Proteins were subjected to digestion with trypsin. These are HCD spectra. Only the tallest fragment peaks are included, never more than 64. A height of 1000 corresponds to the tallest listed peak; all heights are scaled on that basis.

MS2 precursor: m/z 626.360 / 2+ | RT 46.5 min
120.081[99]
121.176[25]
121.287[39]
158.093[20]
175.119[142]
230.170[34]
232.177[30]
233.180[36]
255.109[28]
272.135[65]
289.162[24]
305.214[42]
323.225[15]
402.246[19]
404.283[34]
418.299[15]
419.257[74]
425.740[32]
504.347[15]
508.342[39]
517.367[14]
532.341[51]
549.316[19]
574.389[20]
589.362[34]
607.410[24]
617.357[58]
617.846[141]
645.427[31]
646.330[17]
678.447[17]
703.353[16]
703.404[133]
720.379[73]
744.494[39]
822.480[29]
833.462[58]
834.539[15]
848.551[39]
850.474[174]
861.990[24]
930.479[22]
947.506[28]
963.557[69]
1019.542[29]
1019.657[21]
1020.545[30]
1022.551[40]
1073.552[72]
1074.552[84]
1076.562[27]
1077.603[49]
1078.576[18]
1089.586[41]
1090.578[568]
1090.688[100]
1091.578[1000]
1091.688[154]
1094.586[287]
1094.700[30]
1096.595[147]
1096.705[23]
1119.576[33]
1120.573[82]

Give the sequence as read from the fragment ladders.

The neutral mass is 1250.705 Da for the 2+ precursor at m/z 626.360.

The y-ion series, read from the C-terminus, with a start of 19.018 (water plus a proton):
y1 175.119: +156.101 = R
y2 289.162: +114.043 = N
y3 402.246: +113.084 = L/I
y4 549.316: +147.070 = F
y6 720.379: +171.063 = a gap that fits G + N (order open)
y7 833.462: +113.083 = L/I
Intact peptide (MH+) less the final y ion: 418.25 = N with the terminal +304.21

Series: b; read from: N-terminus; start: a proton (1.007):
b1 419.257: +418.250 = N with the terminal +304.21
b2 532.341: +113.084 = L/I
b3 589.362: +57.021 = G
b4 703.404: +114.042 = N
b5 850.474: +147.070 = F
b6 963.557: +113.083 = L/I
b7 1077.603: +114.046 = N
How far from the last b ion to MH+ minus water? 156.10 = R

[TMTpro]-NLGNFINR is the matched peptide, and its calculated mass is 1250.706 Da. Telling L from I takes more than these masses.

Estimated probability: 0.99
Peaks accounted for: 120.081 is F immonium | 158.093 is y1-NH3 | 175.119 is y1 | 272.135 is y2-NH3 | 289.162 is y2 | 305.214 is whole tag | 402.246 is y3 | 419.257 is b1 | 504.347 is a2 | 532.341 is b2 | 549.316 is y4 | 589.362 is b3 | 617.357 is precursor-H2O^2 | 617.846 is precursor-NH3^2 | 646.330 is y5-NH3 | 703.353 is y6-NH3 | 703.404 is b4 | 720.379 is y6 | 822.480 is a5 | 833.462 is y7 | 850.474 is b5 | 963.557 is b6 | 1077.603 is b7